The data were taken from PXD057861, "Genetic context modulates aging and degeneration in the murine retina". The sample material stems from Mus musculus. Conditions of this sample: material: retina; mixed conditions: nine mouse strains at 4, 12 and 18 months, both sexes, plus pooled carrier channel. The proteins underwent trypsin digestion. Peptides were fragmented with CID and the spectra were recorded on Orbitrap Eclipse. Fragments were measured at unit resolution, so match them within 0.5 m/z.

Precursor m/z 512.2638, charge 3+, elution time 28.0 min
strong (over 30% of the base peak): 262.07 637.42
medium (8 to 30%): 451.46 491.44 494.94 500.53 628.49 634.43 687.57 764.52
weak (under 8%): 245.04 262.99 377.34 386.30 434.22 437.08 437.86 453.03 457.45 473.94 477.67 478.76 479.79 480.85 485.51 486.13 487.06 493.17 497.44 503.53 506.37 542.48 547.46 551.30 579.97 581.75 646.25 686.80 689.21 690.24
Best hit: (tmtpro)-TAATDHSLGDSR (99%)
Modified residues: a TMTpro tag on the N-terminus | Chemical formula: C56[13C]7H104N18[15N]2O24 | Mass error: -0.8 ppm | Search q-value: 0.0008 | Measured neutral mass: 1533.770 Da | Order taken from the database: T1-D5, S11-R12
Interpreted peaks:
  262.07 y2
  386.30 y7++
  434.22 y4
  451.46 b6++
  547.46 y5
  579.97 b9++
  628.49 b10-H2O++
  634.43 y6
  637.42 b10++
  764.52 b5